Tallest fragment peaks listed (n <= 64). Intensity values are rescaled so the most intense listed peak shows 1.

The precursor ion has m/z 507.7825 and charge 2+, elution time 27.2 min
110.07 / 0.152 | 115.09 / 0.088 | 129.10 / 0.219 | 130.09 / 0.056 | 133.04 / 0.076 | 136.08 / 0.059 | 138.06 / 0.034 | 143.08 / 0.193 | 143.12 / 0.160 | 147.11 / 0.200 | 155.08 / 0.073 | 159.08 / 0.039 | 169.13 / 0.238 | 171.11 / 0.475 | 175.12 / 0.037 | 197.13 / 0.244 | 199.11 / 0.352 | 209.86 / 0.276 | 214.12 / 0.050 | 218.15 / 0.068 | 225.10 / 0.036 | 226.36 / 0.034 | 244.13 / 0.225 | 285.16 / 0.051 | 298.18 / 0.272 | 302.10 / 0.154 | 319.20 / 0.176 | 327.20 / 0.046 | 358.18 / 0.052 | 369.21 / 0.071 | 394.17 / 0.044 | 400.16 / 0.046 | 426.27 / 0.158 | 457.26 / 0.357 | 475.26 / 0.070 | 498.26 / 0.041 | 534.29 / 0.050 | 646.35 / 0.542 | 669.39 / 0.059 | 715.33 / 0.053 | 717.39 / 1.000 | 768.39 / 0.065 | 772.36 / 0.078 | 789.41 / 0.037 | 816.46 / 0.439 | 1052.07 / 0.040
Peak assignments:
- 147.11: y1 +K
- 218.15: y2 +A
- 319.20: y3 +T
- 646.35: y7
- 717.39: y8 +A
- 816.46: y9 +V
- 457.26: y10 2+ +P
- 199.11: b2 +TP
- 298.18: b3 +V
- 369.21: b4 +A
- 129.10: y1-H2O
- 130.09: y1-NH3
- 171.11: a2
- 169.13: internal PV-CO
- 197.13: internal PV
- 214.12: internal NV
- 285.16: internal VAGG
Candidates, best first:
- TPVAGGNVTAK 99%
PTMs: none
Formula: C43H75N13O15
Theoretical neutral mass: 1013.5506 Da
Explained intensity: 66%
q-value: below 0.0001

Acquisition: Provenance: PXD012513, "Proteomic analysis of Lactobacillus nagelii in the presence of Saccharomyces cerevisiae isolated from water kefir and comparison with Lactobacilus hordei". The sample: organism: Liquorilactobacillus hordei; strain: TMW 1.1822; material: whole culture cells; treatment: none (single culture); time: 10 hour; medium: water kefir medium. Cleavage enzyme: trypsin. Note that the data were acquired on Q Exactive HF with HCD fragmentation.